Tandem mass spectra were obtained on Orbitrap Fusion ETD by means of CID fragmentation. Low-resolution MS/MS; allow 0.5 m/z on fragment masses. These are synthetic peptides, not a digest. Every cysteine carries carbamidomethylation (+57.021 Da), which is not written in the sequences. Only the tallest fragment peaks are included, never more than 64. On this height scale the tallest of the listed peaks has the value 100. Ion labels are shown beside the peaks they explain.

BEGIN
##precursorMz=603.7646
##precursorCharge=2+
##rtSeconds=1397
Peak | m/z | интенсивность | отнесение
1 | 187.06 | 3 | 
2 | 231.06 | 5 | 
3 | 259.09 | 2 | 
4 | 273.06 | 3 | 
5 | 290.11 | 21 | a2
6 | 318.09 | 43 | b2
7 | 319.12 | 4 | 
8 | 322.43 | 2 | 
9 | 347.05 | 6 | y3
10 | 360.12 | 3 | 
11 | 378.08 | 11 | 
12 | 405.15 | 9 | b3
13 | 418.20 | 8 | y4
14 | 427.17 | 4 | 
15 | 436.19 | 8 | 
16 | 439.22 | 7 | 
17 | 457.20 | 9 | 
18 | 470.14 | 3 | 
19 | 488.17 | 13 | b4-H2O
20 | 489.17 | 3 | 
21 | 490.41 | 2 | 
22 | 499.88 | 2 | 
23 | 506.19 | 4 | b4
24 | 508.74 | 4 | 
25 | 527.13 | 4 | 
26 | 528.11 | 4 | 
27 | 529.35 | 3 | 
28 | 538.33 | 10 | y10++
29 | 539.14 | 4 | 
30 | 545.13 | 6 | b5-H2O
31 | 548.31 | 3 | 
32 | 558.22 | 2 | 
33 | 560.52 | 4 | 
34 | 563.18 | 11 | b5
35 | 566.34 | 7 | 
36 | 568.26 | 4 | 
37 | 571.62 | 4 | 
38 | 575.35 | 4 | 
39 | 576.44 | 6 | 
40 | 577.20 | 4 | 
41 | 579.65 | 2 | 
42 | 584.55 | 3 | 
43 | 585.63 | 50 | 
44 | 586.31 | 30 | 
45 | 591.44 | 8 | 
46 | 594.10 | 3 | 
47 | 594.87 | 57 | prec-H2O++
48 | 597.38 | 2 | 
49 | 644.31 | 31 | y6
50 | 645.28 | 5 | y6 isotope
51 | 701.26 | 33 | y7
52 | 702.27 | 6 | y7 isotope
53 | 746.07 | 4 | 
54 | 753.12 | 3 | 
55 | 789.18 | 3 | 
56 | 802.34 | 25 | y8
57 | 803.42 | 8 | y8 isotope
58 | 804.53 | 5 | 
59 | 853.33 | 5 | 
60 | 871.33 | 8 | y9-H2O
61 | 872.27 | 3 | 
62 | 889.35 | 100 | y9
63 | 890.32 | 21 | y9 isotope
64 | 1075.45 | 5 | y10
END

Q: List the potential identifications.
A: MWSTGPEARDG, probability 99%